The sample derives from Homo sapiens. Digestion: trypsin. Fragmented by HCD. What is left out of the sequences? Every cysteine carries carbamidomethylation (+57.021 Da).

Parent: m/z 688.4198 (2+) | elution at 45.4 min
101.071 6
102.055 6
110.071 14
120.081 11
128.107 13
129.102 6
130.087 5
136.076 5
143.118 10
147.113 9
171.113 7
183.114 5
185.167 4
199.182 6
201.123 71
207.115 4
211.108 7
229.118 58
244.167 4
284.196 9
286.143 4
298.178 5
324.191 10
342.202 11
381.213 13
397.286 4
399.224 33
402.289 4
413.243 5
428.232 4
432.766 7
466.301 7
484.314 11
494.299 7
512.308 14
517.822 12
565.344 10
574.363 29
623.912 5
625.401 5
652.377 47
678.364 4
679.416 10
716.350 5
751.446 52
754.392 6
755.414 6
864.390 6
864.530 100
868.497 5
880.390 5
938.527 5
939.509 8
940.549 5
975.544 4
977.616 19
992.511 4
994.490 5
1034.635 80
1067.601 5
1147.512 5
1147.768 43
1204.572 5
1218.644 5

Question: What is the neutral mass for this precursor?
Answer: 1374.825 Da, calculated as (m/z − 1.00728) × 2.

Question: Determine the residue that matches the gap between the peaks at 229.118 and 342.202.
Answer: Gap 113.084: leucine or isoleucine (L/I), residue mass 113.084.

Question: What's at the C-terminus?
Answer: Lysine, symbol K.

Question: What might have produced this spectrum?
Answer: EVLGILVSYRVK
Confidence in the match: 99%

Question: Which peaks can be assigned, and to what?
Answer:
a1 102.055
y1-H2O 129.102
y1-NH3 130.087
imm. Y 136.076
LG-CO internal 143.118
y1 147.113
LG internal 171.113
a2 201.123
b2-H2O 211.108
b2 229.118
LGI internal 284.196
b3-H2O 324.191
b3 342.202
b4-H2O 381.213
b4 399.224
y7++ 432.766
a5 484.314
b5-H2O 494.299
b5 512.308
y9++ 517.822
y4 565.344
y10++ 574.363
y5 652.377
precursor-H2O++ 679.416
y6 751.446
y7 864.530
y8 977.616
y9 1034.635

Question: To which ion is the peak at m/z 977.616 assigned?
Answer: The peak at m/z 977.616 is the ion y8, which here means the last 8 residues (ILVSYRVK), charge 1+.

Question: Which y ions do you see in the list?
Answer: y1, y4, y5, y6, y7, y8, y9 and y10.

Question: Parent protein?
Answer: Beta-arrestin-2 (ARRB2, P32121), residues 314 to 325.